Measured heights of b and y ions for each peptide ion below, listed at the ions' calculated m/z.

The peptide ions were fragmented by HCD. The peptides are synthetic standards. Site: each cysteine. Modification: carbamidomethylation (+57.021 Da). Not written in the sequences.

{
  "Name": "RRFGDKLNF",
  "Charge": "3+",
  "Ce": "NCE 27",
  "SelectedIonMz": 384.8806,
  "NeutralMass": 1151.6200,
  "ions": [[157.11, 5, "b2++"], [166.09, 65, "y1"], [280.13, 7, "y2"], [316.67, 79, "b5++"], [380.71, 35, "b6++"], [437.26, 47, "b7++"], [494.28, 100, "b8++"], [632.33, 10, "b5"]]
}

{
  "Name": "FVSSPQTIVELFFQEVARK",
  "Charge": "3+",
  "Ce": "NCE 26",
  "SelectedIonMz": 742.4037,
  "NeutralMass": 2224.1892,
  "ions": [[147.11, 2, "y1"], [247.14, 26, "b2"], [334.18, 4, "b3"], [374.25, 1, "y3"], [683.38, 1, "y11++"], [739.92, 1, "y12++"], [790.45, 3, "y13++"], [854.48, 1, "y14++"], [877.49, 3, "y7"], [903.00, 37, "y15++"], [946.52, 13, "y16++"], [990.03, 100, "y17++"], [1024.56, 3, "y8"], [1039.57, 4, "y18++"], [1040.05, 5, "b18++"], [1266.68, 2, "y10"], [1365.75, 3, "y11"]]
}

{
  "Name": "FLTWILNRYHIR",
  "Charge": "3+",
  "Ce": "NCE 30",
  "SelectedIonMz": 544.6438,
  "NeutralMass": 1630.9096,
  "ions": [[175.12, 6, "y1"], [261.16, 9, "b2"], [486.28, 8, "y7++"], [542.82, 13, "y8++"], [635.86, 25, "y9++"], [686.39, 100, "y10++"], [742.93, 15, "y11++"], [888.50, 2, "b7"]]
}

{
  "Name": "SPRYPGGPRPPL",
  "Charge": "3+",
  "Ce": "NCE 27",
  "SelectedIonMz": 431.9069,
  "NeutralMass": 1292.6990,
  "ions": [[132.10, 7, "y1"], [185.09, 2, "b2"], [229.15, 23, "y2"], [252.63, 8, "b4++"], [290.18, 30, "y5++"], [301.16, 8, "b5++"], [318.70, 8, "y6++"], [326.21, 18, "y3"], [329.67, 16, "b6++"], [341.19, 12, "b3"], [358.18, 15, "b7++"], [395.73, 13, "y8++"], [477.26, 4, "y9++"], [482.31, 11, "y4"], [484.76, 100, "b9++"], [504.26, 62, "b4"], [533.28, 41, "b10++"], [555.31, 29, "y10++"], [579.36, 64, "y5"], [581.81, 2, "b11++"], [603.84, 54, "y11++"], [636.38, 46, "y6"], [693.40, 55, "y7"], [790.46, 6, "y8"]]
}

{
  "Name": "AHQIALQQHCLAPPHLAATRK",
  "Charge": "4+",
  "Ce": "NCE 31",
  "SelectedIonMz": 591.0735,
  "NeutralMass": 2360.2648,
  "ions": [[147.11, 13, "y1"], [209.10, 100, "b2"], [330.21, 7, "y6++"], [337.16, 35, "b3"], [398.74, 6, "y7++"], [447.27, 10, "y8++"], [450.25, 10, "b4"], [475.30, 8, "y4"], [490.25, 9, "b13+++"], [491.27, 10, "y13+++"], [495.80, 54, "y9++"], [514.28, 13, "b9++"], [521.28, 11, "b5"], [531.31, 8, "y10++"], [546.34, 56, "y5"], [568.29, 39, "b15+++"], [605.99, 8, "b16+++"], [614.34, 11, "y16+++"], [638.02, 26, "y17+++"], [650.83, 22, "b11++"], [659.42, 40, "y6"], [667.87, 15, "y12++"], [675.71, 35, "y18+++"], [686.35, 58, "b12++"], [718.40, 32, "y19+++"], [734.88, 7, "b13++"], [736.40, 13, "y13++"], [796.48, 9, "y7"], [921.00, 9, "y16++"], [956.52, 10, "y17++"], [990.58, 10, "y9"]]
}

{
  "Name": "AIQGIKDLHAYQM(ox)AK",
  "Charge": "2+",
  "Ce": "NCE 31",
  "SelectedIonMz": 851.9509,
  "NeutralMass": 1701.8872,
  "ions": [[147.11, 60, "y1"], [185.13, 41, "b2"], [218.15, 25, "y2"], [313.19, 35, "b3"], [365.19, 34, "y3"], [370.21, 100, "b4"], [483.29, 17, "b5"], [488.78, 30, "b9++"], [493.24, 20, "y4"], [524.30, 25, "b10++"], [610.81, 22, "y10++"], [656.31, 41, "y5"], [669.86, 35, "b12++"], [695.86, 30, "y12++"], [726.41, 50, "b7"], [727.34, 51, "y6"], [743.38, 27, "b13++"], [778.90, 19, "b14++"], [839.50, 26, "b8"], [864.40, 28, "y7"], [976.56, 44, "b9"], [977.49, 48, "y8"], [1047.59, 26, "b10"], [1092.51, 33, "y9"], [1210.66, 36, "b11"], [1220.61, 53, "y10"], [1338.72, 29, "b12"], [1390.71, 37, "y12"]]
}

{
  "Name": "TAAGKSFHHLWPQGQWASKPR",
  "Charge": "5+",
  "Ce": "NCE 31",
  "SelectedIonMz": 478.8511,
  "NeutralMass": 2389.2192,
  "ions": [[173.09, 45, "b2"], [175.12, 19, "y1"], [244.15, 6, "y4++"], [272.17, 36, "y2"], [279.67, 6, "y5++"], [372.71, 14, "y6++"], [385.54, 40, "y10+++"], [400.27, 10, "y3"], [412.88, 5, "b11+++"], [429.25, 4, "b5"], [436.74, 3, "y7++"], [447.57, 3, "y11+++"], [465.25, 31, "y8++"], [469.24, 26, "b9++"], [487.30, 80, "y4"], [525.78, 35, "b10++"], [529.28, 23, "y9++"], [530.95, 3, "y13+++"], [558.34, 74, "y5"], [577.81, 100, "y10++"], [618.82, 22, "b11++"], [667.34, 8, "b12++"], [670.85, 11, "y11++"], [716.37, 3, "y18+++"], [727.39, 6, "y12++"], [731.37, 4, "b13++"], [739.38, 4, "b20+++"], [744.42, 58, "y6"], [800.40, 21, "b8"], [872.47, 7, "y7"], [929.50, 36, "y8"], [937.46, 4, "b9"], [1050.55, 3, "b10"], [1057.55, 7, "y9"], [1154.61, 3, "y10"]]
}

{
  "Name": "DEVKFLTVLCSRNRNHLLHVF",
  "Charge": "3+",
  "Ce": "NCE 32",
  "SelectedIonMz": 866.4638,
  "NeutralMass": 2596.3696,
  "ions": [[166.09, 4, "y1"], [245.08, 55, "b2"], [265.15, 4, "y2"], [344.15, 9, "b3"], [402.21, 7, "y3"], [472.24, 2, "b4"], [515.30, 2, "y4"], [619.31, 12, "b5"], [696.88, 2, "y11++"], [732.39, 3, "b6"], [776.90, 3, "y12++"], [833.44, 7, "b7"], [833.44, 7, "y13++"], [882.98, 10, "y14++"], [933.50, 31, "y15++"], [990.04, 65, "y16++"], [1042.05, 6, "b17++"], [1045.59, 3, "b9"], [1063.58, 100, "y17++"], [1098.59, 9, "b18++"], [1127.62, 44, "y18++"], [1167.12, 6, "b19++"], [1177.16, 10, "y19++"]]
}

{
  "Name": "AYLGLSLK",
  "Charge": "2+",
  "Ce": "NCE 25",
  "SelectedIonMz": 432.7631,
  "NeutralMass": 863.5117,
  "ions": [[147.11, 2, "y1"], [235.11, 33, "b2"], [260.20, 2, "y2"], [315.71, 4, "y6++"], [347.23, 5, "y3"], [348.19, 3, "b3"], [397.24, 3, "y7++"], [405.21, 1, "b4"], [460.31, 3, "y4"], [517.33, 47, "y5"], [605.33, 1, "b6"], [630.42, 100, "y6"], [793.48, 7, "y7"]]
}

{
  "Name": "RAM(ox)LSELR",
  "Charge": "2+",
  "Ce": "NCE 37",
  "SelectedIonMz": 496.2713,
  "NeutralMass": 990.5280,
  "ions": [[175.12, 44, "y1"], [228.15, 2, "b2"], [288.20, 100, "y2"], [375.18, 1, "b3"], [417.25, 5, "y3"], [488.26, 8, "b4"], [504.28, 7, "y4"], [575.30, 3, "b5"], [617.36, 7, "y5"], [704.34, 22, "b6"], [764.40, 2, "y6"], [817.42, 3, "b7"], [835.43, 2, "y7"]]
}

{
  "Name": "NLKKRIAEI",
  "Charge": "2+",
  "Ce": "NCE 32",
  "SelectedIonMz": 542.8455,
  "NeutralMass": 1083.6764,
  "ions": [[132.10, 8, "y1"], [228.13, 18, "b2"], [261.14, 4, "y2"], [377.26, 3, "b6++"], [412.78, 13, "b7++"], [429.28, 49, "y7++"], [477.30, 39, "b8++"], [485.82, 32, "y8++"], [601.37, 19, "y5"], [640.43, 7, "b5"], [729.46, 83, "y6"], [753.51, 4, "b6"], [824.55, 9, "b7"], [857.56, 100, "y7"], [953.59, 6, "b8"], [970.64, 4, "y8"]]
}